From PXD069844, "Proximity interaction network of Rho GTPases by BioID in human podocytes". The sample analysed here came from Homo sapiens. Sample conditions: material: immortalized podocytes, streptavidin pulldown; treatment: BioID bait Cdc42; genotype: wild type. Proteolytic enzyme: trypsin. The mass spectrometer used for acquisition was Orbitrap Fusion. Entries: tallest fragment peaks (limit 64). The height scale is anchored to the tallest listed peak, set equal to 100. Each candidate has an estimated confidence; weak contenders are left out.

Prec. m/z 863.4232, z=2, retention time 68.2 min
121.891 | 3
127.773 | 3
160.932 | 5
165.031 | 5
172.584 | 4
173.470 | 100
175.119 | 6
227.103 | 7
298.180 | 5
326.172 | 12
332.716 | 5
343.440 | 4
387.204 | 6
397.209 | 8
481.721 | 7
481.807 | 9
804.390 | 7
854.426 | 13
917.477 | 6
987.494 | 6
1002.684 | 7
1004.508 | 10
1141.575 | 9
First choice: (+27.99)-TPVASTHSISSAATPDR
Conf.: 85%
Elemental formula: C71H116N22O28 | Calculated mass: 1724.8329 Da | Precursor mass error: -0.6 ppm | Bonds covered: 9 of 16 | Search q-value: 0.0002 | Organism: Homo sapiens | Observed mass: 1724.832 Da | Order not fixed by the main ion series: T1-P2, S5-T6, S10-T14, P15-D16
Labelled peaks:
* 175.119 = y1
* 387.204 = y3
* 804.390 = y8
* 917.477 = y9
* 1004.508 = y10
* 1141.575 = y11
* 227.103 = b2
* 326.172 = b3
* 397.209 = b4
* 987.494 = y10-NH3
* 298.180 = a3
* 854.426 = prec-H2O 2+